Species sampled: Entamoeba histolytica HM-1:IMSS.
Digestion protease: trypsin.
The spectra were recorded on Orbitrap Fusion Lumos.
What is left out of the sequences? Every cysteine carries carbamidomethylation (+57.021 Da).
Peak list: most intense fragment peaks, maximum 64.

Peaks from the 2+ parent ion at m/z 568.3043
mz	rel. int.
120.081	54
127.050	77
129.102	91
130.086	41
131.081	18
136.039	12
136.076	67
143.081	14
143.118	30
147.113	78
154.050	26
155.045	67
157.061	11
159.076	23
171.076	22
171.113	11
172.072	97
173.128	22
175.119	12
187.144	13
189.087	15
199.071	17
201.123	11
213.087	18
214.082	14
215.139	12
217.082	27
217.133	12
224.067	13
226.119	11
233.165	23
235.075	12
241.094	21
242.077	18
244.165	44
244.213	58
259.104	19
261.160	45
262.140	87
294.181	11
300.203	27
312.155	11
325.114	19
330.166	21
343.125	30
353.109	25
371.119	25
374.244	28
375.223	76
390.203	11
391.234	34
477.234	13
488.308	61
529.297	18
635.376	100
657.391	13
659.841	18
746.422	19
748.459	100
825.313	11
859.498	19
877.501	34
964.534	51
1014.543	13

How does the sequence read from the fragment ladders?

Neutral precursor mass: 1134.594 Da, from m/z 568.3043 at charge 2+.

Stepping through the y ions from the C-terminus, beginning from water plus a proton (19.018):
y1 147.113: +128.095 = K
y2 262.140: +115.027 = D
y3 375.223: +113.083 = L/I
y4 488.308: +113.085 = L/I
y5 635.376: +147.068 = F
y6 748.459: +113.083 = L/I
y7 877.501: +129.042 = E
y8 964.534: +87.033 = S
Final y -> MH+: 171.07 = a gap (could be G + N, in either order)

b series (read from the N-terminus; start 1.007, a proton):
b2 172.072: +171.065 = a gap (could be G + N, in either order)
b3 259.104: +87.032 = S

From these steps alone: [gap 171.065]SELFLLDK. L is written for L/I.

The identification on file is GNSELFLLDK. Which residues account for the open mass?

GN accounts for the 171.065 gap (calc. 171.064).
Peptide mass: 1134.592 Da (calculated).

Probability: 99%
What each peak is: 120.081 = imm. F, 129.102 = y1-H2O, 130.086 = y1-NH3, 147.113 = y1, 155.045 = b2-NH3, 172.072 = b2, 189.087 = SE-CO internal, 199.071 = SE-H2O internal, 217.082 = SE internal, 233.165 = LF-CO internal, 241.094 = b3-H2O, 242.077 = b3-NH3, 259.104 = b3, 261.160 = LF internal, 262.140 = y2, 312.155 = SEL-H2O internal, 330.166 = SEL internal, 371.119 = b4-NH3, 374.244 = LFL internal, 375.223 = y3, 390.203 = ELF internal, 477.234 = SELF internal, 488.308 = y4, 635.376 = y5, 748.459 = y6, 859.498 = y7-H2O, 877.501 = y7, 964.534 = y8